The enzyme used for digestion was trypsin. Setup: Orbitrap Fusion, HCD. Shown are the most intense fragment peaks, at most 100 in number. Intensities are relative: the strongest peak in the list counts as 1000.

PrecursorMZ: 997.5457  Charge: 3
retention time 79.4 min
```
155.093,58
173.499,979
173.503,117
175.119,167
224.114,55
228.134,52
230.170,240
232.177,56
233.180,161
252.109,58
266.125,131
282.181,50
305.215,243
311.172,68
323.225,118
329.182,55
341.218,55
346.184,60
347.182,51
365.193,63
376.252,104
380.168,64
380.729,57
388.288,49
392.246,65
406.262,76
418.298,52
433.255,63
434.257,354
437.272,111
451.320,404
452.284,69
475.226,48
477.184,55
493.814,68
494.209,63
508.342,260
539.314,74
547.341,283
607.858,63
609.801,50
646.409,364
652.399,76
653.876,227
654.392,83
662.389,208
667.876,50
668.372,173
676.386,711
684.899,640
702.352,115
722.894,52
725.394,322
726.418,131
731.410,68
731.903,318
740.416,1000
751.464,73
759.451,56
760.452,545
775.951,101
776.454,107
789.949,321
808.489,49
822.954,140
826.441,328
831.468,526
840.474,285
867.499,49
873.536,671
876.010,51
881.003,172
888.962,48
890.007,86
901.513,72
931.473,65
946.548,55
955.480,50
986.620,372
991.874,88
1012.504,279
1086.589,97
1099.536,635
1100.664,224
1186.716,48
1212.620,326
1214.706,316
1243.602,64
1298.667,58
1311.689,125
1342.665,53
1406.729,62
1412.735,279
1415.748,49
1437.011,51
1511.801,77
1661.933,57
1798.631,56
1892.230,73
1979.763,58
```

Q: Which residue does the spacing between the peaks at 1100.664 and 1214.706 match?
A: Spacing 114.042 -> asparagine (N), residue mass 114.043.

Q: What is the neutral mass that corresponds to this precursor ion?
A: Take the m/z, subtract 1.00728, multiply what remains by 3, and you get 2989.615 Da.

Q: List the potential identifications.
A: [+304.2071]-ELVNLINNHQVTVISGETGC[+57.0215]GK[+304.2071] (very strong)

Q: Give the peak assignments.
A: 224.114 = internal-NH-CO, 228.134 = internal-NL, 252.109 = internal-NH, 266.125 = internal-HQ, 305.215 = whole tag, 311.172 = internal-QVT-H2O, 329.182 = internal-QVT, 341.218 = internal-NLI, 365.193 = internal-HQV, 380.168 = internal-NHQ, 406.262 = a1, 434.257 = b1, 451.320 = y1, 494.209 = internal-NNHQ, 508.342 = y2, 547.341 = b2, 646.409 = b3, 667.876 = b9-NH3^2, 668.372 = y3, 676.386 = b9^2, 725.394 = y4, 731.410 = b10-H2O^2, 731.903 = b10-NH3^2, 740.416 = b10^2, 760.452 = b4, 789.949 = b11^2, 826.441 = y5, 831.468 = b12-H2O^2, 840.474 = b12^2, 873.536 = b5, 881.003 = b13-H2O^2, 888.962 = y14^2, 890.007 = b13^2, 946.548 = b14^2, 955.480 = y6, 986.620 = b6, 991.874 = parent-NH3^3, 1012.504 = y7, 1099.536 = y8, 1100.664 = b7, 1186.716 = a8, 1212.620 = y9, 1214.706 = b8, 1311.689 = y10, 1412.735 = y11, 1511.801 = y12, 1661.933 = b12-H2O

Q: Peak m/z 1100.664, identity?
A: m/z 1100.664 is assigned as b7, that is, the first 7 residues (ELVNLIN), charge 1+.

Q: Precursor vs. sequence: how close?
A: The calculated m/z comes out at 997.5457, for an error of 0.0 ppm.

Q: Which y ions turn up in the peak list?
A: y1, y2, y3, y4, y5, y6, y7, y8, y9, y10, y11, y12 and y14.